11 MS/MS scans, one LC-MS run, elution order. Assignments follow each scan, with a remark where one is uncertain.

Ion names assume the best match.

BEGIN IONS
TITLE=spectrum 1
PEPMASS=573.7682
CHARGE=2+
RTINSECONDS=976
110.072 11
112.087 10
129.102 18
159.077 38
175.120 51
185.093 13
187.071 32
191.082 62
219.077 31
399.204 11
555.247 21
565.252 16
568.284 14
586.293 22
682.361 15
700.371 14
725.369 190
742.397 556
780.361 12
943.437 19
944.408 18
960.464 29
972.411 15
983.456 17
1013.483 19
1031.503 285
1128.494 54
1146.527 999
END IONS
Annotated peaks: none
Possible sequences: none found

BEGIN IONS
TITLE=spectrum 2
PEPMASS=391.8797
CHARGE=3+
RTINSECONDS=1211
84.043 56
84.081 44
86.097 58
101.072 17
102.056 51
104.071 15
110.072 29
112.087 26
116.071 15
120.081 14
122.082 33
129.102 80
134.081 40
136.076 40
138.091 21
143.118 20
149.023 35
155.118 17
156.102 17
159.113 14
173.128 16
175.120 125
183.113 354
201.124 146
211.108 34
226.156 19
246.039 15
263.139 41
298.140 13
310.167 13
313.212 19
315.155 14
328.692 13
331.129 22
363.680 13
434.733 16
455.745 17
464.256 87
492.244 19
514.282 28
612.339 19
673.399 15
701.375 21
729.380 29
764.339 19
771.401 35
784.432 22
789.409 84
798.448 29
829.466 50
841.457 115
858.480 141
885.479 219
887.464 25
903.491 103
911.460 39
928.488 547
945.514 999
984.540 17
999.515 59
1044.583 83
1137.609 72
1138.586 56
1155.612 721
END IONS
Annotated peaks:
m/z 175.120: y1 +R
m/z 673.399: y4 +WRR
m/z 858.480: y6 +GQ
m/z 945.514: y7 +S
m/z 1044.583: y8 +V
m/z 999.515: b8
m/z 313.212: y2-H2O
m/z 328.692: y4-NH3 2+
m/z 784.432: y5-NH3
m/z 841.457: y6-NH3
m/z 928.488: y7-NH3
m/z 464.256: y7-H2O 2+
m/z 514.282: y8-NH3 2+
m/z 211.108: b2-H2O
m/z 298.140: b3-H2O
m/z 102.056: a1
m/z 201.124: a2
m/z 84.043: imm(E-H2O)
m/z 101.072: imm(Q)
m/z 112.087: imm(R-NH3)
Possible sequences:
- EVSGQWRRR [probable, 85%]
- other [unlikely, 15%]
Species: Homo sapiens

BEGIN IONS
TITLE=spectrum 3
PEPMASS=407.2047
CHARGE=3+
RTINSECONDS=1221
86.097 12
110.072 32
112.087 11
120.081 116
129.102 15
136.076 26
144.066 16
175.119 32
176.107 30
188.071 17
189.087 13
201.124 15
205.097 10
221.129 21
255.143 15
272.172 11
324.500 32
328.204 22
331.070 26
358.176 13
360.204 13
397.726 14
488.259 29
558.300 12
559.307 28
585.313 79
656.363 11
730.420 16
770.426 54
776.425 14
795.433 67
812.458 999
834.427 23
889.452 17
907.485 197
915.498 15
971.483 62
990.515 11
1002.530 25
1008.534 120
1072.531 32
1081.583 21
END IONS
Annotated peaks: none
Possible sequences: none found

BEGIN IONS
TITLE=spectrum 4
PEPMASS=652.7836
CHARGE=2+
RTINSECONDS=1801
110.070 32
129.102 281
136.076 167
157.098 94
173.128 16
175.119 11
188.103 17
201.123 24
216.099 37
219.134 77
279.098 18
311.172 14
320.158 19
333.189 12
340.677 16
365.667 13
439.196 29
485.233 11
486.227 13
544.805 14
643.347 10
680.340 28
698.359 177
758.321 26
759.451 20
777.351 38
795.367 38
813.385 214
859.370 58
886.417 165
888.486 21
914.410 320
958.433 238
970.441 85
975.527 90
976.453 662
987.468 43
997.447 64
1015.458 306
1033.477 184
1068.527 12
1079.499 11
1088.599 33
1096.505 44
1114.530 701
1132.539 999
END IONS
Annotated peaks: none
Possible sequences: unknown

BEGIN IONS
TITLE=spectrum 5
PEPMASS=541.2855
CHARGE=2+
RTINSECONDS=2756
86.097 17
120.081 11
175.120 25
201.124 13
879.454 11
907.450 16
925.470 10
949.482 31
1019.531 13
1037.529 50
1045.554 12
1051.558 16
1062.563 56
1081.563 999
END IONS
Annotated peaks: none
Possible sequences: no peptide assigned

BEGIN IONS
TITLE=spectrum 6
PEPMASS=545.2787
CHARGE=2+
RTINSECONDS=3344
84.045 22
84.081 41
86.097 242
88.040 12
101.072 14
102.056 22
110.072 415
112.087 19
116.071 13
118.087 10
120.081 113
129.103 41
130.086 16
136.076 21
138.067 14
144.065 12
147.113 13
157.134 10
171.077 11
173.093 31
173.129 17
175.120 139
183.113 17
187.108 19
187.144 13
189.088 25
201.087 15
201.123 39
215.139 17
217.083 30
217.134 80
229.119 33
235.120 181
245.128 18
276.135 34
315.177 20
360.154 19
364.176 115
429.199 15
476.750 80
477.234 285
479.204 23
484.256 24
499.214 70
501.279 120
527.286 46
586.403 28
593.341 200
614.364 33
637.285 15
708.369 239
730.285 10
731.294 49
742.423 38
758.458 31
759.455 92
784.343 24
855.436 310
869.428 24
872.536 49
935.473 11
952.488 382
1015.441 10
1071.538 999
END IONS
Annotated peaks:
m/z 175.120: y1 +R
m/z 593.341: y5
m/z 708.369: y6 +D
m/z 855.436: y7 +F
m/z 952.488: y8 +P
m/z 476.750: y8 2+
m/z 235.120: b2 +HP
m/z 935.473: y8-NH3
m/z 364.176: b3-H2O
m/z 479.204: b4-H2O
m/z 784.343: b7-H2O
m/z 217.134: int. PF-CO
m/z 245.128: int. PF
m/z 360.154: int. PFD
m/z 86.097: imm(L/I)
m/z 88.040: imm(D)
m/z 110.072: imm(H)
m/z 112.087: imm(R-NH3)
m/z 120.081: imm(F)
Possible sequences:
- HPFDGTFIR [probable, 90%]
Species: Homo sapiens

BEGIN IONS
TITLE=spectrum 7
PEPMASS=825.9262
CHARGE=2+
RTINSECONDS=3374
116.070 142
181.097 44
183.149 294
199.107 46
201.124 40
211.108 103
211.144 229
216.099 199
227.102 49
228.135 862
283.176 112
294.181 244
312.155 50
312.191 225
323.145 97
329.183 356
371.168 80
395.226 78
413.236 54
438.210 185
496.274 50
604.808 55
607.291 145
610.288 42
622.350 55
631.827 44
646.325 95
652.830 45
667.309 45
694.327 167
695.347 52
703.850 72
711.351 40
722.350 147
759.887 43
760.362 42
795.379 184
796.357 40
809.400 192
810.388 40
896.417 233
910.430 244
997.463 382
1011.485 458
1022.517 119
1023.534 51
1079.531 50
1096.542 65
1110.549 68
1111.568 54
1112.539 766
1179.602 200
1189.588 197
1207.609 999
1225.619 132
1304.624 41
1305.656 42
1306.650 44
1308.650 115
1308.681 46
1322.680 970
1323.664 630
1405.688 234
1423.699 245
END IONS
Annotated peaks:
m/z 116.070: y1 +P
m/z 438.210: y4 +HGQ
m/z 722.350: y7 +GNL
m/z 809.400: y8 +S
m/z 910.430: y9 +T
m/z 1011.485: y10 +T
m/z 1112.539: y11 +T
m/z 1225.619: y12 +L
m/z 1322.680: y13 +P
m/z 1423.699: y14 +T
m/z 228.135: b2 +IN
m/z 329.183: b3 +T
m/z 227.102: y2-NH3
m/z 1207.609: y12-H2O
m/z 604.808: y12-NH3 2+
m/z 1305.656: y13-NH3
m/z 652.830: y13-H2O 2+
m/z 1405.688: y14-H2O
m/z 703.850: y14-NH3 2+
m/z 211.108: b2-NH3
m/z 312.155: b3-NH3
m/z 622.350: b6-H2O
m/z 695.347: b14-H2O 2+
m/z 759.887: b15-NH3 2+
m/z 181.097: int. TP-H2O
m/z 183.149: int. PL-CO
m/z 199.107: int. TP
m/z 211.144: int. PL
m/z 216.099: int. NT
m/z 294.181: int. TPL-H2O
m/z 312.191: int. TPL
m/z 323.145: int. HGQ
m/z 1306.650: y13-NH3 M+1
Possible sequences:
- INTPLTTTSGNLHGQP [confident, 99%]
Species: Homo sapiens

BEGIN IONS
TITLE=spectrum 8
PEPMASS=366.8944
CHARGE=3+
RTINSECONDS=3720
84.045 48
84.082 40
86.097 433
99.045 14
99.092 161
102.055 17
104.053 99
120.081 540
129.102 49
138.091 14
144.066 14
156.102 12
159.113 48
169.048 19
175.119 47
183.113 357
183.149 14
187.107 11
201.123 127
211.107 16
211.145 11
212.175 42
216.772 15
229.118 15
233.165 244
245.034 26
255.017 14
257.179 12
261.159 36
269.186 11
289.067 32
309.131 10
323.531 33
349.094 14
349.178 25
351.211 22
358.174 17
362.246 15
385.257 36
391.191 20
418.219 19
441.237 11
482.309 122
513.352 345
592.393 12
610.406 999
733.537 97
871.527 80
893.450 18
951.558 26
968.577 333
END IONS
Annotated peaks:
m/z 513.352: y4
m/z 257.179: y4 2+
m/z 610.406: y5 +P
m/z 362.246: y6 2+ +L
m/z 229.118: b2 +EV
m/z 129.102: y1-H2O
m/z 211.107: b2-H2O
m/z 358.174: b3-H2O
m/z 102.055: a1
m/z 201.123: a2
m/z 183.149: int. LP-CO
m/z 211.145: int. LP
m/z 233.165: int. FL-CO
m/z 261.159: int. FL
m/z 351.211: int. PPR
m/z 84.045: imm(E-H2O)
m/z 84.082: imm(K-NH3)
m/z 86.097: imm(L/I)
m/z 120.081: imm(F)
Possible sequences:
- EVFLPPRLK [likely, 80%]
- other [unlikely, 20%]

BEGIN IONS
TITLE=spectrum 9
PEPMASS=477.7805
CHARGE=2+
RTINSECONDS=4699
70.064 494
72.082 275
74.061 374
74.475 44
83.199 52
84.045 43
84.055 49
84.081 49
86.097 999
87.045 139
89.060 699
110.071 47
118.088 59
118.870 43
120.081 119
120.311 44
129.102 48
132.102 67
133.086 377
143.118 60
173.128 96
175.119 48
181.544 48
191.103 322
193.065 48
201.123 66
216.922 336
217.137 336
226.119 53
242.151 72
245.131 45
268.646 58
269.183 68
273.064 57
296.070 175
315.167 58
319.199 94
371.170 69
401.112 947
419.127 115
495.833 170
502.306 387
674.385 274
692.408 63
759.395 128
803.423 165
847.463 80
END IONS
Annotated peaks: none
Possible sequences: none found

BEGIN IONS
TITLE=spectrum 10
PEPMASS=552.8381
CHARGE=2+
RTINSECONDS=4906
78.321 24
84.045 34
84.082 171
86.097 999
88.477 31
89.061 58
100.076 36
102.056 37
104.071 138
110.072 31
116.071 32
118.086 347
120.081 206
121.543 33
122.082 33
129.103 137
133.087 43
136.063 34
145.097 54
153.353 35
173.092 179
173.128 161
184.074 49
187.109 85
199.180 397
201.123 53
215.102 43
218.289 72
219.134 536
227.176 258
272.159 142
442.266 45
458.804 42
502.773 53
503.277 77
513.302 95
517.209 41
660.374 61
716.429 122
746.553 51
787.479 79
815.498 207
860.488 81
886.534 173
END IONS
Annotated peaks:
m/z 118.086: y1 +V
m/z 219.134: y2 +T
m/z 173.092: b2 +TA
m/z 272.159: b3 +V
m/z 513.302: b5 +QL
m/z 660.374: b6 +F
m/z 886.534: b8 +IL
m/z 100.076: y1-H2O
m/z 201.123: y2-H2O
m/z 815.498: y7-H2O
m/z 145.097: a2
m/z 199.180: int. IL-CO
m/z 227.176: int. IL
m/z 84.045: imm(Q-NH3)
m/z 86.097: imm(L/I)
m/z 120.081: imm(F)
Possible sequences:
- TAVQLFILTV [probable, 85%]
- other [unlikely, 15%]
Species: Homo sapiens

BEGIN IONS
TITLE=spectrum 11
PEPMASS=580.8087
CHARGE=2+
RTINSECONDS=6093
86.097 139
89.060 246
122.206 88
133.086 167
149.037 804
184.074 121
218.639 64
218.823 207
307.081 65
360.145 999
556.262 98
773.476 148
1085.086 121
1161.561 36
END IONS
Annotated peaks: none
Possible sequences: none found

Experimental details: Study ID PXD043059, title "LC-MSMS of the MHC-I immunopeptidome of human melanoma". The material is from Homo sapiens. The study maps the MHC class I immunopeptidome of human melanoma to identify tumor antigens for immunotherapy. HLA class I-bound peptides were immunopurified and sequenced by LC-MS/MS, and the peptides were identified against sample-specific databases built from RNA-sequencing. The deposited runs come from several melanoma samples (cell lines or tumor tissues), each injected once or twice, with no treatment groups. Experimental condition: extract: MHC class I immunoprecipitated peptides. The samples were not digested with a protease. Acquisition was done on orbitrap.